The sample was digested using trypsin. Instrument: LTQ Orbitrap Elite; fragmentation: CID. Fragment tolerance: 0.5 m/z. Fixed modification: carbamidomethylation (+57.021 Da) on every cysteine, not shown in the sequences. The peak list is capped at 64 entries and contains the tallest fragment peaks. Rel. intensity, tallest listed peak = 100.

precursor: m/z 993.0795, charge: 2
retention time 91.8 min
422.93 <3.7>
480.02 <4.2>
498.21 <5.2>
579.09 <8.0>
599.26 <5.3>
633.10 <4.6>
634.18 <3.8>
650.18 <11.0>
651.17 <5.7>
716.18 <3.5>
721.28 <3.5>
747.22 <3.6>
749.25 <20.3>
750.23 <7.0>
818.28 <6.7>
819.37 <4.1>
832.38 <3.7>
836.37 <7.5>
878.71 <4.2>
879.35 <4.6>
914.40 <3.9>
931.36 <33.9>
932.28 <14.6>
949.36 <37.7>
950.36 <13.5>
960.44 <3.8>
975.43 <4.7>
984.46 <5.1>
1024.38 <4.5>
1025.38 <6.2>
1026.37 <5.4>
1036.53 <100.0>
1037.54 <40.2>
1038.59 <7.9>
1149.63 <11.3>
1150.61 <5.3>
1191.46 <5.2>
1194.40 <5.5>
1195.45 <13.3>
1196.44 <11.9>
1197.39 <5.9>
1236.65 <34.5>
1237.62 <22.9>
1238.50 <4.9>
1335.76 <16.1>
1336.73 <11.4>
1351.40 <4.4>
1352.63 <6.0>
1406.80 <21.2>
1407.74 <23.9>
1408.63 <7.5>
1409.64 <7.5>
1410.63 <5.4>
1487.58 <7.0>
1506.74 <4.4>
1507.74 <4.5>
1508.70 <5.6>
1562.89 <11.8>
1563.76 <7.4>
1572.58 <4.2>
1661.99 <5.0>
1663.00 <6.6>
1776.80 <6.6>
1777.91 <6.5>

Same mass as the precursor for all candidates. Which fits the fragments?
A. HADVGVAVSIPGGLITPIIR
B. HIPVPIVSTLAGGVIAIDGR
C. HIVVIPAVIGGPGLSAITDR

Choice A (HADVGVAVSIPGGLITPIIR). In terms of matched b and y ions, the counts are 18 for A, 2 for B and 4 for C.

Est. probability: 99%
What each peak is: 480.02: b5; 498.21: y4; 579.09: b6; 599.26: y5; 650.18: b7; 651.17: b7 iso1; 721.28: a8; 749.25: b8; 750.23: b8 iso1; 818.28: b9-18; 819.37: b9-18 iso1; 836.37: b9; 931.36: b10-18; 932.28: b10-18 iso1; 949.36: b10; 950.36: b10 iso1; 1036.53: y10; 1037.54: y10 iso1; 1149.63: y11; 1150.61: y11 iso1; 1236.65: y12; 1237.62: y12 iso1; 1335.76: y13; 1336.73: y13 iso1; 1406.80: y14; 1487.58: b16; 1562.89: y16; 1563.76: y16 iso1; 1661.99: y17